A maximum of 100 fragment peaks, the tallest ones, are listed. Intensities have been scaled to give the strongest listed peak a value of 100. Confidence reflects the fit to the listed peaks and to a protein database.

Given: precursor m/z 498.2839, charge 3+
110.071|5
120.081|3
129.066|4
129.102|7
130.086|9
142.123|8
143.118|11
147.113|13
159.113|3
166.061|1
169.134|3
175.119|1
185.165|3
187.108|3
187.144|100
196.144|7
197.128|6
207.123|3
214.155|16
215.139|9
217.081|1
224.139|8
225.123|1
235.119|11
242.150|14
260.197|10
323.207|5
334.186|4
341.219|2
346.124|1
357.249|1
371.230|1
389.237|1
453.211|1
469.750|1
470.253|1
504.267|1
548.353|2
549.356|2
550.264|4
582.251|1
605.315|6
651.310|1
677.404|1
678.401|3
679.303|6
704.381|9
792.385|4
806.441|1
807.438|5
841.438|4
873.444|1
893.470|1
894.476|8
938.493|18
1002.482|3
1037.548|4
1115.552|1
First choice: TIQIVPHVTDEIK
Estimated confidence: confident, 99%
Lower-ranked matches: none
Molecular formula: C67H113N17O21; Precursor mass error: +0.1 ppm; Explained intensity: 72%; Bonds covered: 9 of 12; From protein: CTP synthase (pyrG, O25116); Position in protein: 113-125
Annotated peaks: H immonium (110.071); y1-H2O+ (129.102); y1-NH3+ (130.086); y1+ (147.113); a2+ (187.144); b2-H2O+ (197.128); internal-PH-CO (207.123); internal-IQ-CO (214.155); b2+ (215.139); internal-TD (217.081); internal-PH (235.119); internal-IQ (242.150); y2+ (260.197); internal-VPH (334.186); internal-QIV (341.219); internal-TDE (346.124); y3-H2O+ (371.230); y3+ (389.237); internal-HVTD (453.211); y8++ (469.750); y4+ (504.267); internal-PHVTD (550.264); y5+ (605.315); internal-PHVTDE (679.303); y6+ (704.381); y7+ (841.438); y8+ (938.493)

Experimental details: Conditions of this sample: organism: Helicobacter pylori. The peptides result from digestion with trypsin.